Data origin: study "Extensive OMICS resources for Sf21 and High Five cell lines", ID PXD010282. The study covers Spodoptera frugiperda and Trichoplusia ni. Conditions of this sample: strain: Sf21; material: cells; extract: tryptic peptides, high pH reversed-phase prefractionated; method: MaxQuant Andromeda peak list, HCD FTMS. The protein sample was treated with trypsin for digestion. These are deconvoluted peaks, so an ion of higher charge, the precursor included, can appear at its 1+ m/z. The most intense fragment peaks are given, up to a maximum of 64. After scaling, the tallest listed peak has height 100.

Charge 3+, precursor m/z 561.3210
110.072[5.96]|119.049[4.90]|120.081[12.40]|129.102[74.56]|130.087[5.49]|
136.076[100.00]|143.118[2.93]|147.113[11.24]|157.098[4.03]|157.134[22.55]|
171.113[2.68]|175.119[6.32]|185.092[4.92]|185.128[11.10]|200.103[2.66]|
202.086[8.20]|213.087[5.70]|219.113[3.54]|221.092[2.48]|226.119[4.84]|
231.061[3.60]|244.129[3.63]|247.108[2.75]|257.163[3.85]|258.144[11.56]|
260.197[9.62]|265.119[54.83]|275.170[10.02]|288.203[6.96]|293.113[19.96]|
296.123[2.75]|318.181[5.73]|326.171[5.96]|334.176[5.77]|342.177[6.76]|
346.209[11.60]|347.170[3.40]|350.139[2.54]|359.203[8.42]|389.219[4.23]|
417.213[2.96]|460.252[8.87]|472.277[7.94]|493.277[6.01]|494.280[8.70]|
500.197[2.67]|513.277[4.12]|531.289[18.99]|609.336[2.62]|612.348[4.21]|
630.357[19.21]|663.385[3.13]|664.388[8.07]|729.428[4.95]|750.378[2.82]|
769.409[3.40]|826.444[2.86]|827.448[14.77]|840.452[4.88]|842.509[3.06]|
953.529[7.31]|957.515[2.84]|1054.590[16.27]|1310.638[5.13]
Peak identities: 175.119 [y1] | 359.203 [y3] | 460.252 [y4] | 531.289 [y5] | 630.357 [y6] | 729.428 [y7] | 842.509 [y8] | 1054.590 [y10] | 185.128 [b2] | 840.452 [b8] | 953.529 [b9] | 342.177 [y3-NH3] | 513.277 [y5-H2O] | 612.348 [y6-H2O] | 157.134 [a2] | 326.171 [int. PDI]
Interpretation: ALLSDKPDIVVATPSR (99%)
Precursor error: +0.1 ppm
Intensity explained: 24%
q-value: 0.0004
Order not fixed by the main ion series: A1-L2, L3-K6, P7-D8, P14-S15